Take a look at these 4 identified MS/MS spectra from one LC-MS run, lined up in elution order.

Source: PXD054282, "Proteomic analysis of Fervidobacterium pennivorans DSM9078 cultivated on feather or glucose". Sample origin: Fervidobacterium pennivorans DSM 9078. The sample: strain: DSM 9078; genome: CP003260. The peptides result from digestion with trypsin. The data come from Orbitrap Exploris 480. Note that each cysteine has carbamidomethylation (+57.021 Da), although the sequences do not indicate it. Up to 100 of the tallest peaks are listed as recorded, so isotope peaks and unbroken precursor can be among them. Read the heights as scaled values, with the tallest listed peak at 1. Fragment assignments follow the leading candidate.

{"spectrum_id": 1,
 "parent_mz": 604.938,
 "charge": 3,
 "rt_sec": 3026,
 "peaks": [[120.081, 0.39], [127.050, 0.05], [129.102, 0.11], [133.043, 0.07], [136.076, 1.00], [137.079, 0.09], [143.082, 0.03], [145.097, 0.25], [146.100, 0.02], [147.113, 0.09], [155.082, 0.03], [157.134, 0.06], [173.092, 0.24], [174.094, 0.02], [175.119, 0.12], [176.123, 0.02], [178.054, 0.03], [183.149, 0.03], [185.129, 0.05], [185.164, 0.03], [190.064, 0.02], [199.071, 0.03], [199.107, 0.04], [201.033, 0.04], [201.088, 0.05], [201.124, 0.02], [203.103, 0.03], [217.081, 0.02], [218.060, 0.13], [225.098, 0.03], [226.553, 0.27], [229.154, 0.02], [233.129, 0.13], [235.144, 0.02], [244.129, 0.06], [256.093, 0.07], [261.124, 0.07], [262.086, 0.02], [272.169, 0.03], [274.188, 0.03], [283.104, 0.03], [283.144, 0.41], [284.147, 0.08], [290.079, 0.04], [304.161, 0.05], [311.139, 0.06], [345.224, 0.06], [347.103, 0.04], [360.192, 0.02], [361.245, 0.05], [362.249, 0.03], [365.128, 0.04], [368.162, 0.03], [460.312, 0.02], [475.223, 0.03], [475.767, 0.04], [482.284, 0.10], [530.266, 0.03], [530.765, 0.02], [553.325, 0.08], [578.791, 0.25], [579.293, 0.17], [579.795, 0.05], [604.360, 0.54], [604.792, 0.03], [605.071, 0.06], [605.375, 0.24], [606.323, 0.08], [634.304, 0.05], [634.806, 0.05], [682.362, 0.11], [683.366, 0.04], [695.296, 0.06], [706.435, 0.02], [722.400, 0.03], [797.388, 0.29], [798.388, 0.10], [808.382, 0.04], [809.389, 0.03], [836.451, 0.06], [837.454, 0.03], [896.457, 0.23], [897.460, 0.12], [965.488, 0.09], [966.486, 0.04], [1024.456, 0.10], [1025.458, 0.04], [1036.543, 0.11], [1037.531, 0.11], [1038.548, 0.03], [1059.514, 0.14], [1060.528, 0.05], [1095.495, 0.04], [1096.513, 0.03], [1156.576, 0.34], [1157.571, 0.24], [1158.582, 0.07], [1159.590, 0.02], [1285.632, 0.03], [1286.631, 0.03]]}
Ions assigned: F immonium 120.081 | C(cam) immonium 133.043 | Y immonium 136.076 | Y immonium 13C 137.079 | internal EA-CO 173.092 | internal EA-CO 13C 174.094 | y1 175.119 | y1 13C 176.123 | internal GC-CO 190.064 | internal EA 201.088 | internal GC 218.060 | y4-NH3++ 233.129 | internal PY 261.124 | internal CE-CO 262.086 | y2 274.188 | a2 283.144 | a2 13C 284.147 | internal CE 290.079 | b2 311.139 | y3 345.224 | internal GCE 347.103 | internal PYV 360.192 | internal FGC 365.128 | b3 368.162 | y4 482.284 | y9++ 530.266 | y9++ 13C 530.765 | y5 553.325 | y10++ 578.791 | y10++ 13C 579.293 | y10++ 13C2 579.795 | y11-H2O++ 634.304 | y11-H2O++ 13C 634.806 | y6 682.362 | y6 13C 683.366 | y7 797.388 | y7 13C 798.388 | y8 896.457 | y8 13C 897.460 | y9 1059.514 | y10 1156.576 | y10 13C 1157.571 | y10 13C2 1158.582 | y10 13C3 1159.590 | y11 1285.632 | y11 13C 1286.631
Likeliest peptide: YFGCEPYVDEAHAVR (99%)

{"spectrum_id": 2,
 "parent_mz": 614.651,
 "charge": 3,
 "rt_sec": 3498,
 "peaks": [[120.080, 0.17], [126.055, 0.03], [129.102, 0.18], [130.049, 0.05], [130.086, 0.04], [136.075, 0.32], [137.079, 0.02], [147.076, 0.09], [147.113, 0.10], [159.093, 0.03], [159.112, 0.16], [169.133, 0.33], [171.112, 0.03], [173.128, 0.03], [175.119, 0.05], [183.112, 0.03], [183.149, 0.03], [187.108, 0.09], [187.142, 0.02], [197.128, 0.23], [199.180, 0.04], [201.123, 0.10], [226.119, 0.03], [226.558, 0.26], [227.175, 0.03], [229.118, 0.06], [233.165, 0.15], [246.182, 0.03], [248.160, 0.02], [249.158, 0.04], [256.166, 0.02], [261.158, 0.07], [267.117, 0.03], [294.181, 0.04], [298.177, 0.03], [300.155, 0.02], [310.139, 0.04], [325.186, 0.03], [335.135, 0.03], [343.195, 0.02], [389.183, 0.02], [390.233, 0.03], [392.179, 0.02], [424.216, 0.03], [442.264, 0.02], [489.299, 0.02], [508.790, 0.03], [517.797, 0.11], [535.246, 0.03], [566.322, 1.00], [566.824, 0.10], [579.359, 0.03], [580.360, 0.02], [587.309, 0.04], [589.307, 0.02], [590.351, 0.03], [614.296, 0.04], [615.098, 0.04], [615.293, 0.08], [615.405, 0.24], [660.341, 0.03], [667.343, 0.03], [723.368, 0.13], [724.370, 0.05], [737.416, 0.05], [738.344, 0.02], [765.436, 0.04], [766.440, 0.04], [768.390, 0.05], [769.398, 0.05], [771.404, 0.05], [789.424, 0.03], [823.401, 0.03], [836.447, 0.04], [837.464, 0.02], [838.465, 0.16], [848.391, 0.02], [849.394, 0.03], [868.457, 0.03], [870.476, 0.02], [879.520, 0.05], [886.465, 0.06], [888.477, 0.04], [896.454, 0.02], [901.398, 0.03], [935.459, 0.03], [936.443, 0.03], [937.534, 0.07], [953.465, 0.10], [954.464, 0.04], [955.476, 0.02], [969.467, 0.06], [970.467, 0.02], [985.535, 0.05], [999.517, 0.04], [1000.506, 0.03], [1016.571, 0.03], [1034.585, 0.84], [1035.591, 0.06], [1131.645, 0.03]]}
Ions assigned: y1-H2O 129.102 | y1-NH3 130.086 | Y immonium 136.075 | Y immonium 13C 137.079 | y1 147.113 | a2 159.112 | b2 187.108 | y2 248.160 | b4-H2O 325.186 | b4 343.195 | y4 390.233 | b5 442.264 | b6-H2O 587.309 | y6 667.343 | y7 768.390 | y7 13C 769.398 | y8 896.454 | y9-H2O 935.459 | y9-NH3 936.443 | y9 953.465 | y9 13C 954.464 | y9 13C2 955.476
Likeliest peptide: SVVGVYGNIGQTNYAATK (99%)

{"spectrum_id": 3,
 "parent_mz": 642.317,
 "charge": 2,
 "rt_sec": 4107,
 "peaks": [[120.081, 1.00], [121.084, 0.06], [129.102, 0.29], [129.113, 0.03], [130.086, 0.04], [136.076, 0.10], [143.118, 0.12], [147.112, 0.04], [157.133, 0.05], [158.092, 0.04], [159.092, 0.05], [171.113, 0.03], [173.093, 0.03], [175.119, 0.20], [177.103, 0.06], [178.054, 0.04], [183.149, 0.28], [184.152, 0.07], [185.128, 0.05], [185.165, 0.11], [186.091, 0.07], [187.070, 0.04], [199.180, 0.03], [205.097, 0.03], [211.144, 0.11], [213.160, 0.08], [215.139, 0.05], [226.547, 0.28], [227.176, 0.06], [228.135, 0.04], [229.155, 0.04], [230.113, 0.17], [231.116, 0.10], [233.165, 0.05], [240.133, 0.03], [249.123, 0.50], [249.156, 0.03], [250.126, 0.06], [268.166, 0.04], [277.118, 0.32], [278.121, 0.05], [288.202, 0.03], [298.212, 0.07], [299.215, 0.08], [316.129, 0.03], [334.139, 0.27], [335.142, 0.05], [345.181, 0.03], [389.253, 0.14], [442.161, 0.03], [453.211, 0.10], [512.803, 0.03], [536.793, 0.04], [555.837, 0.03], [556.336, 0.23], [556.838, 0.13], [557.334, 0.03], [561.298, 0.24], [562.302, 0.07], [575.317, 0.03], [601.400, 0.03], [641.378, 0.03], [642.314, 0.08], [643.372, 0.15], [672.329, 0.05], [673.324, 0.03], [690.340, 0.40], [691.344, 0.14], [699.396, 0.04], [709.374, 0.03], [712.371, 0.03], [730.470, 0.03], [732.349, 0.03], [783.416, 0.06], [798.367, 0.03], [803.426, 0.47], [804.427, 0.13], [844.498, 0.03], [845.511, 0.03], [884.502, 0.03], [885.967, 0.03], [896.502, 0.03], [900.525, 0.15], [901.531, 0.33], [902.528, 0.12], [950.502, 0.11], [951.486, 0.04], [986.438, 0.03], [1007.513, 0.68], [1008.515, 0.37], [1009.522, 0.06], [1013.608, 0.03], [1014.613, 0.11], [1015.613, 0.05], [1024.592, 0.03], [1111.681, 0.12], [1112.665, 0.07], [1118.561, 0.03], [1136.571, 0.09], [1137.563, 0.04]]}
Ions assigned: F immonium 120.081 | F immonium 13C 121.084 | R immonium 129.113 | y1-NH3 158.092 | y1 175.119 | internal GF-CO 177.103 | internal EG 187.070 | internal GF 205.097 | internal IT 215.139 | a2 249.123 | a2 13C 250.126 | b2 277.118 | b2 13C 278.121 | b3-H2O 316.129 | b3 334.139 | b3 13C 335.142 | y3 389.253 | y5 561.298 | y5 13C 562.302 | precursor++ 642.314 | y6-H2O 672.329 | y6 690.340 | y6 13C 691.344 | y7 803.426 | y7 13C 804.427 | y8 950.502 | y9 1007.513 | y9 13C 1008.515 | y9 13C2 1009.522
Likeliest peptide: FEGFIEGDITR (99%)

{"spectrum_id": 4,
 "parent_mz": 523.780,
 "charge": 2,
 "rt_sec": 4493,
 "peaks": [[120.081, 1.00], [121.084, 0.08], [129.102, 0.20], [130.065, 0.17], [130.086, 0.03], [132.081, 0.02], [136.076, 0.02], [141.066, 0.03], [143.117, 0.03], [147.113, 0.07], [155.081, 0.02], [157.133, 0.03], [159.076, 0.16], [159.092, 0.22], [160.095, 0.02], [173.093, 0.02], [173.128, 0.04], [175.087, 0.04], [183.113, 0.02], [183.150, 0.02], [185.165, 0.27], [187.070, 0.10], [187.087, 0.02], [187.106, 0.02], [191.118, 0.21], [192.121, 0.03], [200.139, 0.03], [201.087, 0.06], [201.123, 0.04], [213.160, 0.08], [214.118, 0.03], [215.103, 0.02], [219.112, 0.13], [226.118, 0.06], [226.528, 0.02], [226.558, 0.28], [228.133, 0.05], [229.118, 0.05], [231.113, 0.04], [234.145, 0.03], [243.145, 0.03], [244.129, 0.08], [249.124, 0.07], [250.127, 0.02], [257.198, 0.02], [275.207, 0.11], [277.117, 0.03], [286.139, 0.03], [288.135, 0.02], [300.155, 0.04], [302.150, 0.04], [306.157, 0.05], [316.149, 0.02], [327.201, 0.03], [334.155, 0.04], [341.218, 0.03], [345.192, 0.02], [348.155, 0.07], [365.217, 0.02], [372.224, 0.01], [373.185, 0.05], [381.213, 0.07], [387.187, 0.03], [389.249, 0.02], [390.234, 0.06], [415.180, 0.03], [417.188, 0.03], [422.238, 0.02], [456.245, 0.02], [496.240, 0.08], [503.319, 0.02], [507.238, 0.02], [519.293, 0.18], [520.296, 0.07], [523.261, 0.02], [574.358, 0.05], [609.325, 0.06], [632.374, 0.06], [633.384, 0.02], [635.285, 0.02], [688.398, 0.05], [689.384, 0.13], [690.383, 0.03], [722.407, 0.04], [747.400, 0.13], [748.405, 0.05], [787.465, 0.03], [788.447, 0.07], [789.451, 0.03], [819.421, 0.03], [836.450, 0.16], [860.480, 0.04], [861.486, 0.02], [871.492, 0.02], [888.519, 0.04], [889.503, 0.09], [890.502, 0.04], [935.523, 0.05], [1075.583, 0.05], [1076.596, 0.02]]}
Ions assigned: F immonium 120.081 | F immonium 13C 121.084 | y1-H2O 129.102 | y1-NH3 130.086 | y1 147.113 | a2 159.076 | b2 187.070 | y2-H2O 200.139 | y2-NH3 201.123 | b3 300.155 | internal PGF 302.150 | y3 365.217 | internal PGFA 373.185 | a4 387.187 | b4 415.180 | y4 422.238 | y5 519.293 | y5 13C 520.296 | y6 632.374 | y7 747.400 | y7 13C 748.405 | y8 860.480 | y8 13C 861.486
Likeliest peptide: DAIDLPGFAK (99%)